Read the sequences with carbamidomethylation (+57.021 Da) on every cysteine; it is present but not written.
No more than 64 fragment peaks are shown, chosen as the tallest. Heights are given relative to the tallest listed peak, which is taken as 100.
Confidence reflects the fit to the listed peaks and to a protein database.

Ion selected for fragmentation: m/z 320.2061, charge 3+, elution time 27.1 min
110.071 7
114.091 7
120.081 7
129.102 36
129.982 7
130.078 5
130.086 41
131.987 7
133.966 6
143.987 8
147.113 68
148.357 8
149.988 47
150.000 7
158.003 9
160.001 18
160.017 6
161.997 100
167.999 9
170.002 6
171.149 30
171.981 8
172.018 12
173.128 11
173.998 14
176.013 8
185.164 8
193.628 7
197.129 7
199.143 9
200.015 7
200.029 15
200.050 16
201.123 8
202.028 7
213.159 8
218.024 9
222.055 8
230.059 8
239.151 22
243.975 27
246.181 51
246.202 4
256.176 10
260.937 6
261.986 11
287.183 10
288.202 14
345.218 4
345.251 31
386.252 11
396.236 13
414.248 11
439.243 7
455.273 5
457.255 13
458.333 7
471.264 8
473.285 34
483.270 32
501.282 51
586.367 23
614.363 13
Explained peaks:
y1 +K: 147.113
y2 +V: 246.181
y3 +V: 345.251
y3^2+: 173.128
y4 +L: 458.333
y8^3+: 287.183
b2 +VR: 256.176
b4 +GT: 414.248
b5 +S: 501.282
b6 +L: 614.363
y1-H2O: 129.102
y1-NH3: 130.086
b2-NH3: 239.151
b2-NH3^2+: 120.081
b4-H2O: 396.236
b5-H2O: 483.270
a4: 386.252
a5: 473.285
a6: 586.367
Assignment: VRGTSLVVK
Assignment confidence: 99%
Next best: none close
PTMs: none | Monoisotopic mass: 957.5971 Da | Precursor error: -0.7 ppm | Bonds covered: 7 of 8 | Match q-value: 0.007 | Protein: Titin (Ttn, A2ASS6) | Protein positions: 32071-32079 | Taxon: Mus musculus

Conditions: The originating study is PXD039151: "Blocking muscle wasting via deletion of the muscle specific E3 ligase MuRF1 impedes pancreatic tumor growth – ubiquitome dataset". Biological source: Mus musculus. Tibialis anterior muscles pooled per group (3-6 mice), proteins extracted and trypsin digested, diGly (K-ε-GG) peptides enriched with the PTMScan Ubiquitin Remnant Motif kit, LC-MS/MS on Orbitrap Fusion Lumos. Conditions of this sample: material: tibialis anterior muscle (pooled); extract: diGly (K-ε-GG) ubiquitin remnant peptide enrichment. Enzyme used for proteolysis: trypsin. MS2 spectra: HCD, acquired on Orbitrap Fusion Lumos.